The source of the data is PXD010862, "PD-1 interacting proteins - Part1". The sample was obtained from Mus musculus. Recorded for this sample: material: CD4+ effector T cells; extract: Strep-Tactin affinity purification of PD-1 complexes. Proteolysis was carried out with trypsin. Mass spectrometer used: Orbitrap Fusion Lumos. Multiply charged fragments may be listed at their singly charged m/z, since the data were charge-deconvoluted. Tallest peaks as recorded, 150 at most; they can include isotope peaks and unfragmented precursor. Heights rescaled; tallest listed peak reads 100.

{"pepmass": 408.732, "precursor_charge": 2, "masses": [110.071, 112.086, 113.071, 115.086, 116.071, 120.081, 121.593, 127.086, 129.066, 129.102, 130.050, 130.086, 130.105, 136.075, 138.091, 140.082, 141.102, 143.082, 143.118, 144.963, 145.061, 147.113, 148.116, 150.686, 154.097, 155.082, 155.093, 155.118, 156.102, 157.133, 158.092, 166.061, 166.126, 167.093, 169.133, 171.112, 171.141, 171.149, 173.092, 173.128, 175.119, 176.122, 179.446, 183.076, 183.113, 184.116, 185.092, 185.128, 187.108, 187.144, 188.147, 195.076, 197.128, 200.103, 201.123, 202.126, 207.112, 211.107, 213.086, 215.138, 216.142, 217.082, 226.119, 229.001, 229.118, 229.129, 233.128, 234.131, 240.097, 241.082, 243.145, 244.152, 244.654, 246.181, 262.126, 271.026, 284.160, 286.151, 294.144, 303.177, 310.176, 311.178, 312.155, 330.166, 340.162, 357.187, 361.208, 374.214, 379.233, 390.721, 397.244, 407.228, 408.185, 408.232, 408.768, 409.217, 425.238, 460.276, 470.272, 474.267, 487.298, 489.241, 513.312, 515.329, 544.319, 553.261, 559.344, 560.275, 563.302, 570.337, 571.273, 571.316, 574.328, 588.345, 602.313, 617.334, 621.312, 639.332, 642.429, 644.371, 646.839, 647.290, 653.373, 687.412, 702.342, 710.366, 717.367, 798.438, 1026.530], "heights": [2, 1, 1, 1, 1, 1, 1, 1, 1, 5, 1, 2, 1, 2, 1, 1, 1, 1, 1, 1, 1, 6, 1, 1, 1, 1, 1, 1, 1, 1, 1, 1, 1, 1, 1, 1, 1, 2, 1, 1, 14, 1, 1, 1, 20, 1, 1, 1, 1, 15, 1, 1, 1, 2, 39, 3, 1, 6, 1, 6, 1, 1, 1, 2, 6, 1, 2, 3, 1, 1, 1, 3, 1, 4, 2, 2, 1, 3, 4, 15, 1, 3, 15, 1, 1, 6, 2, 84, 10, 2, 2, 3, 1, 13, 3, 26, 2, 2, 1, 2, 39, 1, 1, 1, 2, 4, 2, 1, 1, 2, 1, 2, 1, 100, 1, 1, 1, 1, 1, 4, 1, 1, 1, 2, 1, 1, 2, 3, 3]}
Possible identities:
1. EVTLAQR	0.99
Modifications: none; Explained intensity: 68%; Bonds covered: 6 of 6; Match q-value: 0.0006; Species: Mus musculus; Order not shown by the fragments: none
Fragment assignments: y1 = 175.12 | y2 = 303.18 | y3 = 374.21 | y4 = 487.30 | y4++ = 244.15 | y5 = 588.35 | y6 = 687.41 | b2 = 229.12 | b3 = 330.17 | y1-NH3 = 158.09 | y2-NH3 = 286.15 | y3-NH3 = 357.19 | y4-NH3 = 470.27 | y5-H2O = 570.34 | y5-NH3 = 571.32 | b2-H2O = 211.11 | b3-H2O = 312.16 | b4-H2O = 425.24 | a2 = 201.12 | int LA-CO = 157.13 | int LA = 185.13 | int TL-CO = 187.14 | int TL-H2O = 197.13 | int AQ = 200.10 | int TL = 215.14 | imm R-NH3 = 112.09 | y1 iso1 = 176.12 | int TL-CO iso1 = 188.15 | a2 iso1 = 202.13 | int TL iso1 = 216.14 | y4++ iso1 = 244.65